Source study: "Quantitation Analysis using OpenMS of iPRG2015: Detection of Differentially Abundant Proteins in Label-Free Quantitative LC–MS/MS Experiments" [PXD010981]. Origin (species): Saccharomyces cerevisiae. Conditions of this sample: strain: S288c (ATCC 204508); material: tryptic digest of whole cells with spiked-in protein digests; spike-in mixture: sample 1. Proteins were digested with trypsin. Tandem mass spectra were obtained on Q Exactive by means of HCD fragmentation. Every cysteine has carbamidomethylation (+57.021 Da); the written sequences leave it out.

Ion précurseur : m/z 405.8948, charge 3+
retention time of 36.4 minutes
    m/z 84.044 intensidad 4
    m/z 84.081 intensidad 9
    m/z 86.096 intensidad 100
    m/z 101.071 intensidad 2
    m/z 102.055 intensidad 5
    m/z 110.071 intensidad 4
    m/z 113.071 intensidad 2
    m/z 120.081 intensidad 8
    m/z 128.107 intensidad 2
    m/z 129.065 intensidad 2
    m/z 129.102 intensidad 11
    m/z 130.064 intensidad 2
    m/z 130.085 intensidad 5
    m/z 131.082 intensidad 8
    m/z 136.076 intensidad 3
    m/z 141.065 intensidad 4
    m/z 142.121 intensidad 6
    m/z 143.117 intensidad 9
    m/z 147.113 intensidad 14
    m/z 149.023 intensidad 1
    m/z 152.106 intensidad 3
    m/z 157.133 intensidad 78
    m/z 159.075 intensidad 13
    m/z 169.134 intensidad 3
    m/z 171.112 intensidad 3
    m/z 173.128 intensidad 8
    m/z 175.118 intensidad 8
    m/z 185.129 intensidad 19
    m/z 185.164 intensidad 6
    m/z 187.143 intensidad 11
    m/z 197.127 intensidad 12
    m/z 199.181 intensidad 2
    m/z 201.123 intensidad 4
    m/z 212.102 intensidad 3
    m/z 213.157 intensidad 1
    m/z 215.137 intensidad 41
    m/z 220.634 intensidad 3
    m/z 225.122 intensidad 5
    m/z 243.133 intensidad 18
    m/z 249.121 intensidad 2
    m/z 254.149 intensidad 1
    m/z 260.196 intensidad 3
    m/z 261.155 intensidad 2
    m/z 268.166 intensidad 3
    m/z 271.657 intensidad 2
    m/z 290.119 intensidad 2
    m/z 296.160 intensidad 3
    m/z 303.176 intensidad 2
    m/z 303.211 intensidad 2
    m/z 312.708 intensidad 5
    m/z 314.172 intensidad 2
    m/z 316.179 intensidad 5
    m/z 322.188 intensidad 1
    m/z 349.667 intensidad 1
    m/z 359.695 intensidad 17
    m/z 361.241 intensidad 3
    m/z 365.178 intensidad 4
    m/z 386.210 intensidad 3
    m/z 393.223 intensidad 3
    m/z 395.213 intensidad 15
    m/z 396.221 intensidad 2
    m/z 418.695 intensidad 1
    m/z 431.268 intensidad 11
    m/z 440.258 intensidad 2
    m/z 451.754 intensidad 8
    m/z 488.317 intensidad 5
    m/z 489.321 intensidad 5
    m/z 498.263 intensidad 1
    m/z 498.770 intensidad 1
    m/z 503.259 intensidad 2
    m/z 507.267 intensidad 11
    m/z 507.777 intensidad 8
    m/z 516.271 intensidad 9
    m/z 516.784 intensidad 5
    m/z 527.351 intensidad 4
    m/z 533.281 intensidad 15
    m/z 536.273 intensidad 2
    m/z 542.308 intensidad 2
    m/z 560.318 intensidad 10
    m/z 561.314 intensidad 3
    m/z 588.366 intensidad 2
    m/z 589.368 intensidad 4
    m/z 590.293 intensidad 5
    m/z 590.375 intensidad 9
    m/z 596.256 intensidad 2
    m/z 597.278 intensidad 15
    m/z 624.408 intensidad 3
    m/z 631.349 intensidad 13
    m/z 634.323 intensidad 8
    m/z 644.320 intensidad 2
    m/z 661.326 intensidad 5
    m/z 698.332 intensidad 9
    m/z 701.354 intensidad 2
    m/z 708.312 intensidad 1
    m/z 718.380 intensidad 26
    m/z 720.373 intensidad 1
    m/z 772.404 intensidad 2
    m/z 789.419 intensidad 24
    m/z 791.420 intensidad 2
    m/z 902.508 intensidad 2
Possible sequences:
* ALELASAEQRK: 99%
PTMs: none
Formula: C51H90N16O18
Theoretical neutral mass: 1214.6619 Da
Precursor mass error: +0.6 ppm
Matched intensity: 66%
Backbone bonds with an ion: 9 of 10
Measured neutral mass: 1214.663 Da
Peak annotations:
84.044 imm. E-H2O
84.081 imm. K-NH3
86.096 imm. L/I
101.071 imm. Q
102.055 imm. E
129.102 y1-H2O
130.085 y1-NH3
131.082 int(AS-CO)
141.065 int(AS-H2O)
147.113 y1
157.133 a2
159.075 int(AS)
185.129 b2
215.137 int(LE-CO)
225.122 int(LE-H2O)
243.133 int(LE)
271.657 y4-H2O++
296.160 b3-H2O
303.211 y2
314.172 b3
316.179 y5++
359.695 y6++
386.210 y7-H2O++
395.213 y7++
431.268 y3
451.754 y8++
507.267 y9-H2O++
516.271 y9++
542.308 y4-H2O
560.318 y4
631.349 y5
701.354 y6-NH3
718.380 y6
772.404 y7-NH3
789.419 y7
902.508 y8